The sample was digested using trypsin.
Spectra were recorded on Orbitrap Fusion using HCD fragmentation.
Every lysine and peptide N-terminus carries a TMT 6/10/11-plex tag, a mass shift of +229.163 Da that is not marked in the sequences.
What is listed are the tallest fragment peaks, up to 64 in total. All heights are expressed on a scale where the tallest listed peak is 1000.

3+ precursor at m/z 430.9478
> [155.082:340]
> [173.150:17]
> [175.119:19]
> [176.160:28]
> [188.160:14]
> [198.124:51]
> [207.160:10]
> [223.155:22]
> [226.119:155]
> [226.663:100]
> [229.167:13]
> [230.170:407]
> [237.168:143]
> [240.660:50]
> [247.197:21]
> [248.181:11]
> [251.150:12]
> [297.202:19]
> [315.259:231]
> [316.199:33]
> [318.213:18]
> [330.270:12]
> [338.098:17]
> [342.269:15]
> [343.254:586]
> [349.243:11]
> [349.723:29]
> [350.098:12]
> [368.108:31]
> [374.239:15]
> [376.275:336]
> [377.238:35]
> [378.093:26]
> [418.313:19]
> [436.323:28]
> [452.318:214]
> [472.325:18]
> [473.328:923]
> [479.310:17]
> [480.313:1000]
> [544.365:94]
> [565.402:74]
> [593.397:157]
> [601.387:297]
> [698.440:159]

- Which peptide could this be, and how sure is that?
  IHIPGAPK
Reliability: very strong

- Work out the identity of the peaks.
  155.082: internal PG | 223.155: internal HI-28 | 226.119: internal PGA | 230.170: cleaved tag | 237.168: y2^2 | 240.660: b2^2 | 251.150: internal HI | 297.202: b3^2 | 315.259: a1 | 343.254: b1 | 349.723: y5^2 | 374.239: b5^2 | 376.275: y1 | 452.318: a2 | 473.328: y2 | 480.313: b2 | 544.365: y3 | 565.402: a3 | 593.397: b3 | 601.387: y4 | 698.440: y5

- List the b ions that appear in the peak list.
  b1, b2, b3 and b5.

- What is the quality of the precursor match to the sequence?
  The calculated m/z is 430.9481, so the error is -0.7 ppm.

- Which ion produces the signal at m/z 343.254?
  The ion b1 accounts for m/z 343.254: the first residue (I), charge 1+.